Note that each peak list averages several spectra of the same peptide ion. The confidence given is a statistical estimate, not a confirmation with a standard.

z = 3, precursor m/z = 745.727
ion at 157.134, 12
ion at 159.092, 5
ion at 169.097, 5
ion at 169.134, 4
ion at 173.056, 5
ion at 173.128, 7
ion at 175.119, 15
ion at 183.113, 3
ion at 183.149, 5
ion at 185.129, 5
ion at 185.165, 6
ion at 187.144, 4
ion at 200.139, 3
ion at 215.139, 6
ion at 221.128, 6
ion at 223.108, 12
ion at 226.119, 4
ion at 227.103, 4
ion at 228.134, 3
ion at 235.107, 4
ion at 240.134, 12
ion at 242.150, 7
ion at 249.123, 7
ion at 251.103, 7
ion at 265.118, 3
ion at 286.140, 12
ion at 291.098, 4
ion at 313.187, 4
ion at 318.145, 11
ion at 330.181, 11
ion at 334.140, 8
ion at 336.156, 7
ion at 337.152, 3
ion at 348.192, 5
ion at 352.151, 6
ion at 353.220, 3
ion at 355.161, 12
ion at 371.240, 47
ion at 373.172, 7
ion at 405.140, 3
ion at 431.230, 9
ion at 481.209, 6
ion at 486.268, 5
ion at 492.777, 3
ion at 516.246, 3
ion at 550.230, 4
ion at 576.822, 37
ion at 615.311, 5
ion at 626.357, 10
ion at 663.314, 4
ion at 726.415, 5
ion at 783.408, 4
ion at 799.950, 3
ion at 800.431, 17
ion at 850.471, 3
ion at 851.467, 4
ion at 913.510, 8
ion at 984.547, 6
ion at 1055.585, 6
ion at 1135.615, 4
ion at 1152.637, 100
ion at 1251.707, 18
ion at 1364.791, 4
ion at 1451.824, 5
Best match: DGISYTFSIVPAALGKEDPVR
P(correct): 99%
Close rivals: none
Modifications: none
Intensity explained: 84%
Cleavages seen: 17 of 20
Taxon: Escherichia coli
Stretches of unproven order: D1-G2, G15-K16, P19-V20
Annotation:
y1: 175.119
y3: 371.240
y4: 486.268
y5: 615.311
y7: 800.431
y8: 913.510
y9: 984.547
y9++: 492.777
y10: 1055.585
y11: 1152.637
y11++: 576.822
y12: 1251.707
y12++: 626.357
y13: 1364.791
y14: 1451.824
y14++: 726.415
y15++: 799.950
y16++: 850.471
b2: 173.056
b3: 286.140
b4: 373.172
y7-NH3: 783.408
y11-NH3: 1135.615
b4-H2O: 355.161
int(AL-CO): 157.134
int(PA): 169.097
int(AL): 185.129
int(TF-CO): 221.128
int(SY-CO): 223.108
int(FS): 235.107
int(PAA): 240.134
int(ALG): 242.150
int(TF): 249.123
int(SY): 251.103
int(YT): 265.118
int(AALG): 313.187
int(TFS-H2O): 318.145
int(FSI-H2O): 330.181
int(SYT-H2O): 334.140
int(TFS): 336.156
int(FSI): 348.192
int(SYT): 352.151
int(PAAL): 353.220

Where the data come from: In terms of species, the sample is from Escherichia coli. Peptide fragmentation: HCD.